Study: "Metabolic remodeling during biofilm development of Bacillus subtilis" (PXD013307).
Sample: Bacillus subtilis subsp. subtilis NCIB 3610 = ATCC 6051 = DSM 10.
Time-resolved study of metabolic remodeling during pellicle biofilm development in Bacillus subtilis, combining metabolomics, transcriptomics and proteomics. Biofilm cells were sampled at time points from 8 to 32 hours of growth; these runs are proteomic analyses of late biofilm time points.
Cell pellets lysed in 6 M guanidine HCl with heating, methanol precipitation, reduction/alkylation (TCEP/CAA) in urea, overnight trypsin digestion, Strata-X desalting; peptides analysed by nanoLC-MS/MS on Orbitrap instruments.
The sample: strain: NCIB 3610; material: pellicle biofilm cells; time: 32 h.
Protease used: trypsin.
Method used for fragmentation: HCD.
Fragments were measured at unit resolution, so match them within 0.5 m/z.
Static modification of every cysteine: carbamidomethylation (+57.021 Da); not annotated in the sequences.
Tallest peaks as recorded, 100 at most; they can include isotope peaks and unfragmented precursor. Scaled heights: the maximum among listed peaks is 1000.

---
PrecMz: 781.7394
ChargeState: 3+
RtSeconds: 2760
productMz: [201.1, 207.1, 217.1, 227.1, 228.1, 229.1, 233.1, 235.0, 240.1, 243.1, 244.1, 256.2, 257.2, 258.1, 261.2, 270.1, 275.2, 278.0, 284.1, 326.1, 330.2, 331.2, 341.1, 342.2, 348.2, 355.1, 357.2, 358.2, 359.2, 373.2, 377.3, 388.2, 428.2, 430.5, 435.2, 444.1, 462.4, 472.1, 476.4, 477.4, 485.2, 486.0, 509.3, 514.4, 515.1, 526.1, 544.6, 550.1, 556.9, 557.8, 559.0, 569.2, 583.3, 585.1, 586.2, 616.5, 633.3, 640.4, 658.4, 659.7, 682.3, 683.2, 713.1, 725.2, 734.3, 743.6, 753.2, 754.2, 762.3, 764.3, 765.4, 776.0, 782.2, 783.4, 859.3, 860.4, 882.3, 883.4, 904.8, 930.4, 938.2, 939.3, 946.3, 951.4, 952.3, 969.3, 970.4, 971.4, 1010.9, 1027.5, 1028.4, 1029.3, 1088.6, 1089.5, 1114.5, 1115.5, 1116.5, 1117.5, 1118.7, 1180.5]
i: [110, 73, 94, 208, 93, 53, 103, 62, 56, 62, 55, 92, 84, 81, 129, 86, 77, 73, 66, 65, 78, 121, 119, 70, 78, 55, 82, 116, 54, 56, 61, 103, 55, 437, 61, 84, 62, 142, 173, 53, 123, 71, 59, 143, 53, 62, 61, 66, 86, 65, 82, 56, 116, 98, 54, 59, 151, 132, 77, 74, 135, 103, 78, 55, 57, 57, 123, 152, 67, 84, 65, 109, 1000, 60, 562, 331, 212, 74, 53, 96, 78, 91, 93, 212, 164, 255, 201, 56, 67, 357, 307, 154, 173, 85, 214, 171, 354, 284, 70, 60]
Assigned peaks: 275.2 (y2) | 388.2 (y3) | 633.3 (y5) | 762.3 (y6) | 859.3 (y7) | 930.4 (y8) | 1027.5 (y9) | 514.4 (y9^2+) | 1114.5 (y10) | 201.1 (b2) | 357.2 (b3) | 583.3 (b5) | 682.3 (b6) | 377.3 (b7^2+) | 882.3 (b8) | 969.3 (b9) | 485.2 (b9^2+) | 1116.5 (b10) | 559.0 (b10^2+) | 951.4 (b9-H2O) | 860.4 (y7 isotope) | 883.4 (b8 isotope) | 952.3 (b9-H2O isotope) | 970.4 (b9 isotope) | 1117.5 (b10 isotope)
Best match: ISRPEVAESFLSPAPENMLQK, 0.99
Modified residues: none
Elemental formula: C103H167N27O33S
Matched intensity: 37%
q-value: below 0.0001
Protein match: Polyketide biosynthesis protein PksE (pksE, O34787)
Residues: 451-471
Neutral mass: 2342.196 Da
Residues the ladder does not order: I1-S2, P4-E5, N17-M18, Q20-K21